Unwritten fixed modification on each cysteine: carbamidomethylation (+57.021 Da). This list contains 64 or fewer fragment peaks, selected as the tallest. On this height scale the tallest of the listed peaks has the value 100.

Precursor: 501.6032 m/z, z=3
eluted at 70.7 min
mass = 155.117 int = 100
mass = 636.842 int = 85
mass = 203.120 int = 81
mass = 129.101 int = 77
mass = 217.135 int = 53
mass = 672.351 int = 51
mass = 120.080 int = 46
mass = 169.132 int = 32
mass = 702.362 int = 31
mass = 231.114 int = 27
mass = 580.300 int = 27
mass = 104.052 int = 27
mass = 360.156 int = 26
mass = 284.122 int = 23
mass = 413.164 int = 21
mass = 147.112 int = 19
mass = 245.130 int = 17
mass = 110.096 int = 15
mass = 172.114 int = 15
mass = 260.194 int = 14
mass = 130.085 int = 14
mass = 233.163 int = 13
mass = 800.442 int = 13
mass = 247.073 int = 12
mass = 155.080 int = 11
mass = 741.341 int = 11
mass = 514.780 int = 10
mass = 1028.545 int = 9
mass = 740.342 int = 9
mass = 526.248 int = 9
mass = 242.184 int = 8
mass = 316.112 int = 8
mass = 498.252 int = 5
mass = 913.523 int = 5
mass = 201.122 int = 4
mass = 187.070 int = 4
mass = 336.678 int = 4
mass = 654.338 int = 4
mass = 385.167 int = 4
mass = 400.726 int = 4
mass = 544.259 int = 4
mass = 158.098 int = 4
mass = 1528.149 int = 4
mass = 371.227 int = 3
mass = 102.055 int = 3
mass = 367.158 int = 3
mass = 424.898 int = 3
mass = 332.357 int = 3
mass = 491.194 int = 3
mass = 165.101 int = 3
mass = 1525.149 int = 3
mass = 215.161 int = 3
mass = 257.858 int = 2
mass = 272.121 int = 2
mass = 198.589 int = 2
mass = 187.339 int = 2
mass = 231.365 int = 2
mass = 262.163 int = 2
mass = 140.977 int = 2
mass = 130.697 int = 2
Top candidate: VMLMDIKPGEELK (prob. 99%)
Molecular formula: C66H115N15O20S2
Error: -0.4 ppm
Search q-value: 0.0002
Protein: Hexokinase (Bm4678, A0A0K0JFP3)
Protein positions: 124-136
Precursor neutral mass: 1501.788 Da
Residues the ladder does not order: P8-E11
Identified fragments: 147.112 y1 | 260.194 y2 | 672.351 y6 | 336.678 y6^2 | 800.442 y7 | 400.726 y7^2 | 913.523 y8 | 1028.545 y9 | 514.780 y9^2 | 580.300 y10^2 | 636.842 y11^2 | 424.898 y11^3 | 702.362 y12^2 | 231.114 b2 | 129.101 y1-H2O | 130.085 y1-NH3 | 242.184 y2-H2O | 371.227 y3-H2O | 654.338 y6-H2O | 203.120 a2 | 155.080 int. PG | 187.070 int. GE | 217.135 int. ML-CO | 245.130 int. ML | 247.073 int. MD | 284.122 int. PGE | 316.112 int. GEE | 360.156 int. LMD | 413.164 int. PGEE | 491.194 int. MLMD | 526.248 int. PGEEL | 102.055 Imm-E | 104.052 Imm-M

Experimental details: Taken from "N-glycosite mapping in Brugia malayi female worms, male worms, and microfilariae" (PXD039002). The sample analysed here came from Brugia malayi. Conditions of this sample: material: whole worms; time: adult female; treatment: PNGase F deglycosylation in 18O water; extract: total tryptic peptides (no enrichment). Proteins were cut into peptides with trypsin. These are HCD spectra acquired on Q Exactive.